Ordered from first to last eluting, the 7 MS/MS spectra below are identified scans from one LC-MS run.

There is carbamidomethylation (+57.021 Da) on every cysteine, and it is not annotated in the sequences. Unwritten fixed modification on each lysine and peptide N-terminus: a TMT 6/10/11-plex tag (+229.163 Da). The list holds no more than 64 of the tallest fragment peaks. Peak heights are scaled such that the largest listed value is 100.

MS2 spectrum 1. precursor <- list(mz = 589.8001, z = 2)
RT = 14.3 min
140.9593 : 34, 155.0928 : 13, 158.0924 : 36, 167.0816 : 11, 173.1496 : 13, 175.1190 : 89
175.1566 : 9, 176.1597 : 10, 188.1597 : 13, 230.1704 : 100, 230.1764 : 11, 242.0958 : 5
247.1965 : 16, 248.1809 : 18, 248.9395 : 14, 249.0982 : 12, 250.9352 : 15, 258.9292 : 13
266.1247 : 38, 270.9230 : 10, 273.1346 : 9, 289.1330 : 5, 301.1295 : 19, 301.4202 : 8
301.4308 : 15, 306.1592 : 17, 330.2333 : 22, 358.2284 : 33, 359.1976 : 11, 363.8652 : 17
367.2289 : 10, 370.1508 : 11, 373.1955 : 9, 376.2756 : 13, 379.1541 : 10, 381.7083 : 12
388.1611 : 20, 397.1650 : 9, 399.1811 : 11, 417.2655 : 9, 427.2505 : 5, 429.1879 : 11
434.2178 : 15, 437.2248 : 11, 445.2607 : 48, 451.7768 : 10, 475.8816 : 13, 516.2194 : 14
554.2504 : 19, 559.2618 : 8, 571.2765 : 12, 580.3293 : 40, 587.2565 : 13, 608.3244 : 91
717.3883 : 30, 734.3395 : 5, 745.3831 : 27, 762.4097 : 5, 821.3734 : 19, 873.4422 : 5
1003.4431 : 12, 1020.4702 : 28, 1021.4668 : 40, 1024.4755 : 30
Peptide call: QSYHQMR
Confidence: confident
Other contenders: none
Elemental formula: C47[13C]4H80N15[15N]O14S; Explained intensity: 62%; Bond coverage: 6 of 6
Fragment ions:
140.9593 : 34 (unassigned), 155.0928 : 13 (unassigned), 158.0924 : 36 (y1-17), 167.0816 : 11 (unassigned), 173.1496 : 13 (unassigned), 175.1190 : 89 (y1)
175.1566 : 9 (unassigned), 176.1597 : 10 (unassigned), 188.1597 : 13 (unassigned), 230.1704 : 100 (intact tag), 230.1764 : 11 (unassigned), 242.0958 : 5 (unassigned)
247.1965 : 16 (unassigned), 248.1809 : 18 (unassigned), 248.9395 : 14 (unassigned), 249.0982 : 12 (unassigned), 250.9352 : 15 (unassigned), 258.9292 : 13 (unassigned)
266.1247 : 38 (HQ internal), 270.9230 : 10 (unassigned), 273.1346 : 9 (YH-28 internal), 289.1330 : 5 (y2-17), 301.1295 : 19 (YH internal), 301.4202 : 8 (unassigned)
301.4308 : 15 (unassigned), 306.1592 : 17 (y2), 330.2333 : 22 (a1), 358.2284 : 33 (b1), 359.1976 : 11 (unassigned), 363.8652 : 17 (unassigned)
367.2289 : 10 (unassigned), 370.1508 : 11 (SYH-18 internal), 373.1955 : 9 (b4(2+)), 376.2756 : 13 (unassigned), 379.1541 : 10 (unassigned), 381.7083 : 12 (unassigned)
388.1611 : 20 (SYH internal), 397.1650 : 9 (HQM internal), 399.1811 : 11 (unassigned), 417.2655 : 9 (a2), 427.2505 : 5 (b2-18), 429.1879 : 11 (YHQ internal)
434.2178 : 15 (y3), 437.2248 : 11 (b5(2+)), 445.2607 : 48 (b2), 451.7768 : 10 (unassigned), 475.8816 : 13 (unassigned), 516.2194 : 14 (SYHQ internal)
554.2504 : 19 (y4-17), 559.2618 : 8 (unassigned), 571.2765 : 12 (y4), 580.3293 : 40 (a3), 587.2565 : 13 (unassigned), 608.3244 : 91 (b3)
717.3883 : 30 (a4), 734.3395 : 5 (y5), 745.3831 : 27 (b4), 762.4097 : 5 (unassigned), 821.3734 : 19 (y6), 873.4422 : 5 (b5)
1003.4431 : 12 (unassigned), 1020.4702 : 28 (unassigned), 1021.4668 : 40 (unassigned), 1024.4755 : 30 (unassigned)

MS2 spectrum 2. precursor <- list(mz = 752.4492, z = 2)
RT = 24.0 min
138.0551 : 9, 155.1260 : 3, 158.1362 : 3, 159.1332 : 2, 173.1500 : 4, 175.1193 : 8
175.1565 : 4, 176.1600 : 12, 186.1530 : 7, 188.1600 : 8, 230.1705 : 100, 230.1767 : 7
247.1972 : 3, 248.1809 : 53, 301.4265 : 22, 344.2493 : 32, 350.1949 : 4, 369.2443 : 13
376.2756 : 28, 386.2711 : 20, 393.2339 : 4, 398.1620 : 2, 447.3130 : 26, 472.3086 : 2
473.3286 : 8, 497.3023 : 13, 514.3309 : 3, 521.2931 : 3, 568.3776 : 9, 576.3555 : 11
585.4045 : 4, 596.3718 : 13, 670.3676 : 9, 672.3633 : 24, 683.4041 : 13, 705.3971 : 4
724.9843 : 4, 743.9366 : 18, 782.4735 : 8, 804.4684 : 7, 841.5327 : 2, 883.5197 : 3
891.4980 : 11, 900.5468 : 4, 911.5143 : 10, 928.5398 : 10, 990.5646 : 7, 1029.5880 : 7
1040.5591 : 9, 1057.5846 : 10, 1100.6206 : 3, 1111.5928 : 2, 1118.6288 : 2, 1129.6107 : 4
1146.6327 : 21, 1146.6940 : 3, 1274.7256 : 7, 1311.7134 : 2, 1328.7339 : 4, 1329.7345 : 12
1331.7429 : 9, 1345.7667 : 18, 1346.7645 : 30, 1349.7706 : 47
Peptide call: RQVSVEEAK
Confidence: confident
Other contenders: none
Elemental formula: C59[13C]8H116N16[15N]2O20; Explained intensity: 45%; Bond coverage: 8 of 8
Fragment ions:
138.0551 : 9 (unassigned), 155.1260 : 3 (unassigned), 158.1362 : 3 (unassigned), 159.1332 : 2 (unassigned), 173.1500 : 4 (unassigned), 175.1193 : 8 (unassigned)
175.1565 : 4 (unassigned), 176.1600 : 12 (unassigned), 186.1530 : 7 (unassigned), 188.1600 : 8 (unassigned), 230.1705 : 100 (intact tag), 230.1767 : 7 (unassigned)
247.1972 : 3 (unassigned), 248.1809 : 53 (unassigned), 301.4265 : 22 (unassigned), 344.2493 : 32 (unassigned), 350.1949 : 4 (unassigned), 369.2443 : 13 (unassigned)
376.2756 : 28 (y1), 386.2711 : 20 (b1), 393.2339 : 4 (unassigned), 398.1620 : 2 (unassigned), 447.3130 : 26 (y2), 472.3086 : 2 (unassigned)
473.3286 : 8 (unassigned), 497.3023 : 13 (b2-17), 514.3309 : 3 (b2), 521.2931 : 3 (unassigned), 568.3776 : 9 (unassigned), 576.3555 : 11 (y3)
585.4045 : 4 (a3), 596.3718 : 13 (b3-17), 670.3676 : 9 (unassigned), 672.3633 : 24 (unassigned), 683.4041 : 13 (b4-17), 705.3971 : 4 (y4)
724.9843 : 4 (unassigned), 743.9366 : 18 (p-17(2+)), 782.4735 : 8 (b5-17), 804.4684 : 7 (y5), 841.5327 : 2 (unassigned), 883.5197 : 3 (unassigned)
891.4980 : 11 (y6), 900.5468 : 4 (a6), 911.5143 : 10 (b6-17), 928.5398 : 10 (b6), 990.5646 : 7 (y7), 1029.5880 : 7 (a7)
1040.5591 : 9 (b7-17), 1057.5846 : 10 (b7), 1100.6206 : 3 (y8-18), 1111.5928 : 2 (b8-17), 1118.6288 : 2 (y8), 1129.6107 : 4 (unassigned)
1146.6327 : 21 (unassigned), 1146.6940 : 3 (unassigned), 1274.7256 : 7 (unassigned), 1311.7134 : 2 (unassigned), 1328.7339 : 4 (unassigned), 1329.7345 : 12 (unassigned)
1331.7429 : 9 (unassigned), 1345.7667 : 18 (unassigned), 1346.7645 : 30 (unassigned), 1349.7706 : 47 (unassigned)

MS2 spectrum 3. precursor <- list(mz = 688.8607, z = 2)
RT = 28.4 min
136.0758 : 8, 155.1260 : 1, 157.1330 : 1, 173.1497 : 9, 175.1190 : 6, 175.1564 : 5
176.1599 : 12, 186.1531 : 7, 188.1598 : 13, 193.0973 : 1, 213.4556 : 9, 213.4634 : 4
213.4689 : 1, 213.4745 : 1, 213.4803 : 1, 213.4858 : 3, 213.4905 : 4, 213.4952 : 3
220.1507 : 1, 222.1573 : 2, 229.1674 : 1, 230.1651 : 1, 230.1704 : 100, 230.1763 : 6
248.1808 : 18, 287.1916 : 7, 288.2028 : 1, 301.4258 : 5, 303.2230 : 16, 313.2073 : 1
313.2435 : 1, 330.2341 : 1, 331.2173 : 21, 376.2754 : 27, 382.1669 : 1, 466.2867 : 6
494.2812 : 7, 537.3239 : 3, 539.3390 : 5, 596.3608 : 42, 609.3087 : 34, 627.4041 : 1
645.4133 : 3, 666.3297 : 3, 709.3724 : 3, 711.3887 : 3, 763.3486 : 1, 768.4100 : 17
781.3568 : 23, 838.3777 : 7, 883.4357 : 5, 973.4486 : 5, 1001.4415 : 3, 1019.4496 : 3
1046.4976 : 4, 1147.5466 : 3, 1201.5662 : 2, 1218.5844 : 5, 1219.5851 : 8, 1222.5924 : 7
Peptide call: TYDGDGYK
Confidence: confident
Other contenders: none
Elemental formula: C56[13C]8H95N11[15N]2O20; Explained intensity: 67%; Bond coverage: 7 of 7
Fragment ions:
136.0758 : 8 (imm(Y)), 155.1260 : 1 (unassigned), 157.1330 : 1 (unassigned), 173.1497 : 9 (unassigned), 175.1190 : 6 (unassigned), 175.1564 : 5 (unassigned)
176.1599 : 12 (unassigned), 186.1531 : 7 (unassigned), 188.1598 : 13 (unassigned), 193.0973 : 1 (unassigned), 213.4556 : 9 (unassigned), 213.4634 : 4 (unassigned)
213.4689 : 1 (unassigned), 213.4745 : 1 (unassigned), 213.4803 : 1 (unassigned), 213.4858 : 3 (unassigned), 213.4905 : 4 (unassigned), 213.4952 : 3 (unassigned)
220.1507 : 1 (unassigned), 222.1573 : 2 (unassigned), 229.1674 : 1 (unassigned), 230.1651 : 1 (unassigned), 230.1704 : 100 (intact tag), 230.1763 : 6 (unassigned)
248.1808 : 18 (unassigned), 287.1916 : 7 (unassigned), 288.2028 : 1 (unassigned), 301.4258 : 5 (unassigned), 303.2230 : 16 (a1), 313.2073 : 1 (unassigned)
313.2435 : 1 (unassigned), 330.2341 : 1 (unassigned), 331.2173 : 21 (b1), 376.2754 : 27 (y1), 382.1669 : 1 (unassigned), 466.2867 : 6 (a2)
494.2812 : 7 (b2), 537.3239 : 3 (unassigned), 539.3390 : 5 (y2), 596.3608 : 42 (y3), 609.3087 : 34 (b3), 627.4041 : 1 (unassigned)
645.4133 : 3 (unassigned), 666.3297 : 3 (b4), 709.3724 : 3 (unassigned), 711.3887 : 3 (y4), 763.3486 : 1 (b5-18), 768.4100 : 17 (y5)
781.3568 : 23 (b5), 838.3777 : 7 (b6), 883.4357 : 5 (y6), 973.4486 : 5 (a7), 1001.4415 : 3 (b7), 1019.4496 : 3 (unassigned)
1046.4976 : 4 (y7), 1147.5466 : 3 (unassigned), 1201.5662 : 2 (unassigned), 1218.5844 : 5 (unassigned), 1219.5851 : 8 (unassigned), 1222.5924 : 7 (unassigned)

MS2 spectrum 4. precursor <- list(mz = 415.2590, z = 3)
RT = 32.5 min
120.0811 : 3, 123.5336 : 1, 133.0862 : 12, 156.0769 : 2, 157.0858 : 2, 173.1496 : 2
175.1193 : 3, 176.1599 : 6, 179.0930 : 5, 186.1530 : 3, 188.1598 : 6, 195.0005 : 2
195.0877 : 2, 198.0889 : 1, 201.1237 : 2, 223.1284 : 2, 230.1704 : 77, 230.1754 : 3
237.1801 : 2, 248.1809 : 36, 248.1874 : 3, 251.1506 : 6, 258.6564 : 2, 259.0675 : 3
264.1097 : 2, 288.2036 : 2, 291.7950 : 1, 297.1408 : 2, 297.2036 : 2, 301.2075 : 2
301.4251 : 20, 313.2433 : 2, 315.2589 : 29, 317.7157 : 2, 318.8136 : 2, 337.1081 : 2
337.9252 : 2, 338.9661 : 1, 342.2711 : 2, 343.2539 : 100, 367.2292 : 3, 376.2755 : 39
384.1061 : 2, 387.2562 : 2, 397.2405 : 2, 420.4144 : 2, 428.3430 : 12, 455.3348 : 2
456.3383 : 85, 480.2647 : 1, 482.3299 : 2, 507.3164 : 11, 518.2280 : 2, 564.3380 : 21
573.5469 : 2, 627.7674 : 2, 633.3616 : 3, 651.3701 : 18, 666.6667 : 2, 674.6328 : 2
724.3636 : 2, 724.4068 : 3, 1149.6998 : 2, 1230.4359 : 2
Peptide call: LLHSGMK
Confidence: confident
Other contenders: none
Elemental formula: C50[13C]8H100N12[15N]2O13S; Explained intensity: 70%; Bond coverage: 6 of 6
Fragment ions:
120.0811 : 3 (unassigned), 123.5336 : 1 (unassigned), 133.0862 : 12 (unassigned), 156.0769 : 2 (unassigned), 157.0858 : 2 (unassigned), 173.1496 : 2 (unassigned)
175.1193 : 3 (unassigned), 176.1599 : 6 (unassigned), 179.0930 : 5 (unassigned), 186.1530 : 3 (unassigned), 188.1598 : 6 (unassigned), 195.0005 : 2 (unassigned)
195.0877 : 2 (unassigned), 198.0889 : 1 (unassigned), 201.1237 : 2 (unassigned), 223.1284 : 2 (unassigned), 230.1704 : 77 (intact tag), 230.1754 : 3 (unassigned)
237.1801 : 2 (unassigned), 248.1809 : 36 (unassigned), 248.1874 : 3 (unassigned), 251.1506 : 6 (LH internal), 258.6564 : 2 (unassigned), 259.0675 : 3 (unassigned)
264.1097 : 2 (unassigned), 288.2036 : 2 (unassigned), 291.7950 : 1 (unassigned), 297.1408 : 2 (unassigned), 297.2036 : 2 (b3(2+)), 301.2075 : 2 (unassigned)
301.4251 : 20 (unassigned), 313.2433 : 2 (unassigned), 315.2589 : 29 (a1), 317.7157 : 2 (unassigned), 318.8136 : 2 (unassigned), 337.1081 : 2 (unassigned)
337.9252 : 2 (unassigned), 338.9661 : 1 (unassigned), 342.2711 : 2 (unassigned), 343.2539 : 100 (b1), 367.2292 : 3 (unassigned), 376.2755 : 39 (y1)
384.1061 : 2 (unassigned), 387.2562 : 2 (unassigned), 397.2405 : 2 (unassigned), 420.4144 : 2 (unassigned), 428.3430 : 12 (a2), 455.3348 : 2 (unassigned)
456.3383 : 85 (b2), 480.2647 : 1 (unassigned), 482.3299 : 2 (unassigned), 507.3164 : 11 (y2), 518.2280 : 2 (unassigned), 564.3380 : 21 (y3)
573.5469 : 2 (unassigned), 627.7674 : 2 (unassigned), 633.3616 : 3 (y4-18), 651.3701 : 18 (y4), 666.6667 : 2 (unassigned), 674.6328 : 2 (unassigned)
724.3636 : 2 (unassigned), 724.4068 : 3 (unassigned), 1149.6998 : 2 (unassigned), 1230.4359 : 2 (unassigned)

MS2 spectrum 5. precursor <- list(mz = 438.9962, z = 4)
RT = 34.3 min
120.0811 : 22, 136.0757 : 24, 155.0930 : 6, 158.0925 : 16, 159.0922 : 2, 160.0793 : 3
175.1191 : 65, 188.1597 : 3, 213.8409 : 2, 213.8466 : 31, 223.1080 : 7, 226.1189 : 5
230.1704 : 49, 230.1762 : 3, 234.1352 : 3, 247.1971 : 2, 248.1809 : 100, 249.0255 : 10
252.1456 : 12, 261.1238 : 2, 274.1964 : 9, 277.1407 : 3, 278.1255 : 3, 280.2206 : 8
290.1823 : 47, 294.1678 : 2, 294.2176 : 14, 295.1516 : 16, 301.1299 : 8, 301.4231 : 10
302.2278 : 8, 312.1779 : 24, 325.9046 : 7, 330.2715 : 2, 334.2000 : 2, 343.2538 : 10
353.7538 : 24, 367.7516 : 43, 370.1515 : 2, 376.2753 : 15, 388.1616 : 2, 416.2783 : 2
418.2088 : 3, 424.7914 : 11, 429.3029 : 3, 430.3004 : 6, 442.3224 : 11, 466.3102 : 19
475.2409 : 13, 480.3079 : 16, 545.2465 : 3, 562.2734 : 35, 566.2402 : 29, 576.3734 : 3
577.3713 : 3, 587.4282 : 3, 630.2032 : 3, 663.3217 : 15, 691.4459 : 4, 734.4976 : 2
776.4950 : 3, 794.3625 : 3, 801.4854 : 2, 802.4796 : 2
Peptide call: KFPQMTSYHR
Confidence: confident
Other contenders: none
Elemental formula: C74[13C]8H127N19[15N]2O19S; Explained intensity: 45%; Bond coverage: 9 of 9
Fragment ions:
120.0811 : 22 (imm(F)), 136.0757 : 24 (imm(Y)), 155.0930 : 6 (unassigned), 158.0925 : 16 (y1-17), 159.0922 : 2 (unassigned), 160.0793 : 3 (unassigned)
175.1191 : 65 (y1), 188.1597 : 3 (unassigned), 213.8409 : 2 (unassigned), 213.8466 : 31 (unassigned), 223.1080 : 7 (unassigned), 226.1189 : 5 (unassigned)
230.1704 : 49 (intact tag), 230.1762 : 3 (unassigned), 234.1352 : 3 (unassigned), 247.1971 : 2 (unassigned), 248.1809 : 100 (unassigned), 249.0255 : 10 (unassigned)
252.1456 : 12 (unassigned), 261.1238 : 2 (unassigned), 274.1964 : 9 (unassigned), 277.1407 : 3 (unassigned), 278.1255 : 3 (unassigned), 280.2206 : 8 (unassigned)
290.1823 : 47 (unassigned), 294.1678 : 2 (y2-18), 294.2176 : 14 (b1(2+)), 295.1516 : 16 (y2-17), 301.1299 : 8 (unassigned), 301.4231 : 10 (unassigned)
302.2278 : 8 (unassigned), 312.1779 : 24 (y2), 325.9046 : 7 (unassigned), 330.2715 : 2 (unassigned), 334.2000 : 2 (unassigned), 343.2538 : 10 (unassigned)
353.7538 : 24 (unassigned), 367.7516 : 43 (b2(2+)), 370.1515 : 2 (SYH-18 internal), 376.2753 : 15 (unassigned), 388.1616 : 2 (SYH internal), 416.2783 : 2 (b3(2+))
418.2088 : 3 (unassigned), 424.7914 : 11 (unassigned), 429.3029 : 3 (unassigned), 430.3004 : 6 (unassigned), 442.3224 : 11 (unassigned), 466.3102 : 19 (unassigned)
475.2409 : 13 (y3), 480.3079 : 16 (b4(2+)), 545.2465 : 3 (y4-17), 562.2734 : 35 (y4), 566.2402 : 29 (unassigned), 576.3734 : 3 (unassigned)
577.3713 : 3 (unassigned), 587.4282 : 3 (b1), 630.2032 : 3 (unassigned), 663.3217 : 15 (y5), 691.4459 : 4 (unassigned), 734.4976 : 2 (b2)
776.4950 : 3 (unassigned), 794.3625 : 3 (y6), 801.4854 : 2 (unassigned), 802.4796 : 2 (unassigned)

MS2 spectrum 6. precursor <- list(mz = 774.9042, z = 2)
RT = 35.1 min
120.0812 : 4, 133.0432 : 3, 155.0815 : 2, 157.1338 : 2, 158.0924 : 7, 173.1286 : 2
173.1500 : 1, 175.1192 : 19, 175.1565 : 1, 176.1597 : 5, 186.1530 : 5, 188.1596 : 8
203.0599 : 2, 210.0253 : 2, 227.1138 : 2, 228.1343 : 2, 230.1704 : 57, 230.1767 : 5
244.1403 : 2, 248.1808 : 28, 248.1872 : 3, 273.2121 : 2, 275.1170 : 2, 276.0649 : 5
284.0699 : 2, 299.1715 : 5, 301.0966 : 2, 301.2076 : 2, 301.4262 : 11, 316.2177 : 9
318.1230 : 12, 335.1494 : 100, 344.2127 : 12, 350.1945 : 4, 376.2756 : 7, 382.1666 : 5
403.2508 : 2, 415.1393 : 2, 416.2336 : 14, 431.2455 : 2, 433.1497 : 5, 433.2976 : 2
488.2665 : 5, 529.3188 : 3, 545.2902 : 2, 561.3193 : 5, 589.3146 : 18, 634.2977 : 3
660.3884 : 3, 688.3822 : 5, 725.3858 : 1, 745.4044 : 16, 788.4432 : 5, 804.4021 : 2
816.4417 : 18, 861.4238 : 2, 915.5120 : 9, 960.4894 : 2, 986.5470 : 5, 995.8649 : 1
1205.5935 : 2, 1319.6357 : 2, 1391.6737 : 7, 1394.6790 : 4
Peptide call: NSGTVGAVALDCR
Confidence: confident
Other contenders: none
Elemental formula: C60[13C]4H110N19[15N]O22S; Explained intensity: 70%; Bond coverage: 11 of 12
Fragment ions:
120.0812 : 4 (unassigned), 133.0432 : 3 (imm(C(cam))), 155.0815 : 2 (unassigned), 157.1338 : 2 (unassigned), 158.0924 : 7 (y1-17), 173.1286 : 2 (unassigned)
173.1500 : 1 (unassigned), 175.1192 : 19 (y1), 175.1565 : 1 (unassigned), 176.1597 : 5 (unassigned), 186.1530 : 5 (unassigned), 188.1596 : 8 (unassigned)
203.0599 : 2 (unassigned), 210.0253 : 2 (unassigned), 227.1138 : 2 (unassigned), 228.1343 : 2 (VGA internal), 230.1704 : 57 (intact tag), 230.1767 : 5 (unassigned)
244.1403 : 2 (unassigned), 248.1808 : 28 (unassigned), 248.1872 : 3 (unassigned), 273.2121 : 2 (unassigned), 275.1170 : 2 (unassigned), 276.0649 : 5 (DC internal)
284.0699 : 2 (unassigned), 299.1715 : 5 (GAVA internal), 301.0966 : 2 (unassigned), 301.2076 : 2 (unassigned), 301.4262 : 11 (unassigned), 316.2177 : 9 (a1)
318.1230 : 12 (y2-17), 335.1494 : 100 (y2), 344.2127 : 12 (b1), 350.1945 : 4 (unassigned), 376.2756 : 7 (unassigned), 382.1666 : 5 (unassigned)
403.2508 : 2 (a2), 415.1393 : 2 (unassigned), 416.2336 : 14 (unassigned), 431.2455 : 2 (b2), 433.1497 : 5 (y3-17), 433.2976 : 2 (unassigned)
488.2665 : 5 (b3), 529.3188 : 3 (unassigned), 545.2902 : 2 (unassigned), 561.3193 : 5 (a4), 589.3146 : 18 (b4), 634.2977 : 3 (y5)
660.3884 : 3 (a5), 688.3822 : 5 (b5), 725.3858 : 1 (unassigned), 745.4044 : 16 (b6), 788.4432 : 5 (a7), 804.4021 : 2 (y7)
816.4417 : 18 (b7), 861.4238 : 2 (y8), 915.5120 : 9 (b8), 960.4894 : 2 (y9), 986.5470 : 5 (b9), 995.8649 : 1 (unassigned)
1205.5935 : 2 (y12), 1319.6357 : 2 (unassigned), 1391.6737 : 7 (unassigned), 1394.6790 : 4 (unassigned)

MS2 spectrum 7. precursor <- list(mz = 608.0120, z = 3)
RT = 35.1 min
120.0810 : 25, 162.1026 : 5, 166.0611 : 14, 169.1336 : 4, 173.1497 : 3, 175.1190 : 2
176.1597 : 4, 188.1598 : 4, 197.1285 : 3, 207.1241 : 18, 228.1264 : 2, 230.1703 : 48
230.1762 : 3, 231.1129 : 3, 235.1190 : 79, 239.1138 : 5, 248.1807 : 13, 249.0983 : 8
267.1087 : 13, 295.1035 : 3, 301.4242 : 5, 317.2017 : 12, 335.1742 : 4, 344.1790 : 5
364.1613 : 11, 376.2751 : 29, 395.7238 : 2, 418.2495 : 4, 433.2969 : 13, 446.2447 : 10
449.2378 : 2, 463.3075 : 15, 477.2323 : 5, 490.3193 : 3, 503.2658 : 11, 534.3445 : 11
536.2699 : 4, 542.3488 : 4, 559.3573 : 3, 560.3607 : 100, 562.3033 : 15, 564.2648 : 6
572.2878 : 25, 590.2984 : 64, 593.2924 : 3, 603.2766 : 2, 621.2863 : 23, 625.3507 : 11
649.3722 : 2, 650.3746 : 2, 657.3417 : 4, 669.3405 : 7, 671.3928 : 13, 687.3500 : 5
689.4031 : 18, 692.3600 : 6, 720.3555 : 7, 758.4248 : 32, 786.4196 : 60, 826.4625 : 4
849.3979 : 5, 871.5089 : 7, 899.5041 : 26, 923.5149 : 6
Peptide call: SEGSPVLPHEPSK
Confidence: confident
Other contenders: none
Elemental formula: C75[13C]8H134N18[15N]2O25; Explained intensity: 76%; Bond coverage: 12 of 12
Fragment ions:
120.0810 : 25 (unassigned), 162.1026 : 5 (unassigned), 166.0611 : 14 (unassigned), 169.1336 : 4 (PV-28 internal), 173.1497 : 3 (unassigned), 175.1190 : 2 (unassigned)
176.1597 : 4 (unassigned), 188.1598 : 4 (unassigned), 197.1285 : 3 (PV internal), 207.1241 : 18 (PH-28 internal), 228.1264 : 2 (unassigned), 230.1703 : 48 (intact tag)
230.1762 : 3 (unassigned), 231.1129 : 3 (unassigned), 235.1190 : 79 (PH internal), 239.1138 : 5 (HE-28 internal), 248.1807 : 13 (unassigned), 249.0983 : 8 (HE-18 internal)
267.1087 : 13 (HE internal), 295.1035 : 3 (unassigned), 301.4242 : 5 (unassigned), 317.2017 : 12 (b1), 335.1742 : 4 (unassigned), 344.1790 : 5 (unassigned)
364.1613 : 11 (PHE internal), 376.2751 : 29 (y1), 395.7238 : 2 (unassigned), 418.2495 : 4 (a2), 433.2969 : 13 (unassigned), 446.2447 : 10 (b2)
449.2378 : 2 (unassigned), 463.3075 : 15 (y2), 477.2323 : 5 (unassigned), 490.3193 : 3 (unassigned), 503.2658 : 11 (b3), 534.3445 : 11 (unassigned)
536.2699 : 4 (unassigned), 542.3488 : 4 (y3-18), 559.3573 : 3 (unassigned), 560.3607 : 100 (y3), 562.3033 : 15 (a4), 564.2648 : 6 (unassigned)
572.2878 : 25 (b4-18), 590.2984 : 64 (b4), 593.2924 : 3 (unassigned), 603.2766 : 2 (unassigned), 621.2863 : 23 (unassigned), 625.3507 : 11 (unassigned)
649.3722 : 2 (unassigned), 650.3746 : 2 (unassigned), 657.3417 : 4 (unassigned), 669.3405 : 7 (b5-18), 671.3928 : 13 (y4-18), 687.3500 : 5 (b5)
689.4031 : 18 (y4), 692.3600 : 6 (unassigned), 720.3555 : 7 (unassigned), 758.4248 : 32 (a6), 786.4196 : 60 (b6), 826.4625 : 4 (y5)
849.3979 : 5 (unassigned), 871.5089 : 7 (a7), 899.5041 : 26 (b7), 923.5149 : 6 (y6)

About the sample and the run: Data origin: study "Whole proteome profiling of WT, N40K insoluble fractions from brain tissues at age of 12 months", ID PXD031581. Species of origin: Mus musculus. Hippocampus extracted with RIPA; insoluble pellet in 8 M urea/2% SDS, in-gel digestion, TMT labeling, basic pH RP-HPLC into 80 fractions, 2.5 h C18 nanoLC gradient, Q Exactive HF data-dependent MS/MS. Experimental condition: run type: fraction series; material: hippocampus; time: 12 months of age; extract: RIPA-insoluble fraction (8 M urea, 2% SDS); tmt mix: wild type and N40K transgenic; fraction: 33. Proteins were proteolysed with trypsin. Precursors were fragmented using HCD; instrument: Q Exactive HF.